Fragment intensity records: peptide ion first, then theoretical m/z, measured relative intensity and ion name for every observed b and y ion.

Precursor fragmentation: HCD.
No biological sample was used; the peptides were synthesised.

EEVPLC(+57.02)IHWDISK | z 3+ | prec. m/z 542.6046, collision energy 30
634.826	100.0% "y10++"
259.092	25.0% "b2+"
529.758	17.1% "y8++"
586.300	16.8% "y9++"
785.394	15.1% "y6+"
1058.509	15.0% "y8+"
648.335	12.2% "y5+"
234.145	12.1% "y2+"
684.361	11.0% "y11++"
347.229	9.9% "y3+"
898.478	8.1% "y7+"
147.113	5.7% "y1+"
1171.593	4.4% "y9+"
393.201	2.0% "y6++"
449.743	1.6% "y7++"
358.161	1.4% "b3+"
1268.646	0.6% "y10+"

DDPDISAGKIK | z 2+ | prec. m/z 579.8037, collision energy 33
464.777	100.0% "y9++"
603.382	38.8% "y6+"
716.466	18.0% "y7+"
831.493	16.4% "y8+"
928.546	11.9% "y9+"
231.061	10.6% "b2+"
516.350	9.4% "y5+"
445.313	8.1% "y4+"
147.113	7.9% "y1+"
443.141	7.0% "b4+"
260.197	5.2% "y2+"
328.114	4.4% "b3+"
522.290	3.3% "y10++"
556.225	2.4% "b5+"
388.292	1.6% "y3+"
416.250	1.3% "y8++"
358.737	1.2% "y7++"
643.257	0.8% "b6+"
1012.495	0.5% "b10+"
714.294	0.2% "b7+"
771.316	0.2% "b8+"

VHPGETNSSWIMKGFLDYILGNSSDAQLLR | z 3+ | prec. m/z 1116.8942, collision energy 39
237.135	100.0% "b2+"
600.383	66.1% "y5+"
1060.538	37.2% "y10+"
175.119	32.0% "y1+"
1173.622	31.3% "y11+"
1449.770	16.1% "y13+"
1286.706	12.0% "y12+"
889.474	10.6% "y8+"
1003.517	9.8% "y9+"
1564.797	7.7% "y14+"
1881.970	6.1% "y17+"
802.442	6.0% "y7+"
288.203	5.2% "y2+"
715.410	4.7% "y6+"
401.287	4.6% "y3+"
529.346	4.5% "y4+"
1677.881	4.2% "y15+"
1095.485	4.0% "b10+"
909.406	3.8% "b9+"
1208.569	3.0% "b11+"
334.187	2.5% "b3+"
548.246	2.5% "b10++"
520.251	1.9% "b5+"

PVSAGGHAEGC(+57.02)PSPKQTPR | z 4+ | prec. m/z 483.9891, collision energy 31
579.609	100.0% "y17+++"
612.632	27.7% "y18+++"
664.325	21.4% "y12++"
726.426	12.9% "y6+"
550.599	12.4% "y16+++"
526.920	10.9% "y15+++"
197.128	10.4% "b2+"
488.905	10.2% "y13+++"
628.806	8.8% "y11++"
564.285	7.1% "y10++"
501.278	7.0% "y4+"
363.716	6.6% "y6++"
910.510	6.5% "y8+"
303.653	5.8% "b7++"
789.876	5.0% "y15++"
455.759	4.6% "y8++"
825.394	3.5% "y16++"
175.119	3.0% "y1+"
507.912	2.9% "y14+++"
512.219	2.8% "b11++"
732.854	2.7% "y13++"
284.160	2.3% "b3+"
339.172	2.3% "b8++"
868.910	2.2% "y17++"
272.172	2.0% "y2+"